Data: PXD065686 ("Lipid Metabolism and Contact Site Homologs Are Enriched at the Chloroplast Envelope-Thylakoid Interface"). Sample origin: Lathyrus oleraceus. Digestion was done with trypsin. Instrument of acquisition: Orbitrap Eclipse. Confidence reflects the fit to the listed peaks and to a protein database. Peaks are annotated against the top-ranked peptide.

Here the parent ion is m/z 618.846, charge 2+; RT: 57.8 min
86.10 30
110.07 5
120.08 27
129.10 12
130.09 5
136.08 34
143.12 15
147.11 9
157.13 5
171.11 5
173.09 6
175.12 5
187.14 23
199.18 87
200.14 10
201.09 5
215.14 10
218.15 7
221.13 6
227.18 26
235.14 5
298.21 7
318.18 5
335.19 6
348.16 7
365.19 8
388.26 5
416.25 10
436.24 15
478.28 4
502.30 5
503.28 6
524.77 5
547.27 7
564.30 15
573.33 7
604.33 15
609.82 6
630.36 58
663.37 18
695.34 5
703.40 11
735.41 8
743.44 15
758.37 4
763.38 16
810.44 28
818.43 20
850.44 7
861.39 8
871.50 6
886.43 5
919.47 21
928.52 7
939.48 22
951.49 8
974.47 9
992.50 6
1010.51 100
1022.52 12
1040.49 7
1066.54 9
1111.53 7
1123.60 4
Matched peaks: {"immonium L/I": 86.10, "immonium F": 120.08, "y1-H2O+": 129.10, "y1-NH3+": 130.09, "y1+": 147.11, "internal-AE-CO": 173.09, "a2+": 199.18, "internal-AE": 201.09, "b2+": 227.18, "b3+": 298.21, "y3+": 335.19, "internal-AEF": 348.16, "y4+": 436.24, "y5-NH3+": 547.27, "y5+": 564.30, "y6+": 663.37, "y7+": 810.44, "y8+": 939.48, "y9-H2O+": 992.50, "y9+": 1010.51, "y10+": 1123.60}
Best candidate: LIAEFVQTSTK, probability 0.99
Elemental formula: C56H93N13O18
Theoretical neutral mass: 1235.6762 Da
Intensity explained: 50%
Bonds covered: 9 of 10
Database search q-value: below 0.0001
Protein match: AB hydrolase-1 domain-containing protein (KIW84_073448, A0A9D4VQZ8)
Protein positions: 314-324
Measured neutral mass: 1235.677 Da
Probably mixed in: NIHLNGNYGGALGANGLAK (3+), giving y2+ 218.15, b3+ 365.19, y4+ 388.26, b4+ 478.28, y5+ 502.30, y6+ 573.33, y7+ 630.36, y8+ 743.44, b7+ 763.38, y10+ 871.50, y11+ 928.52, b10+ 1040.49, b11+ 1111.53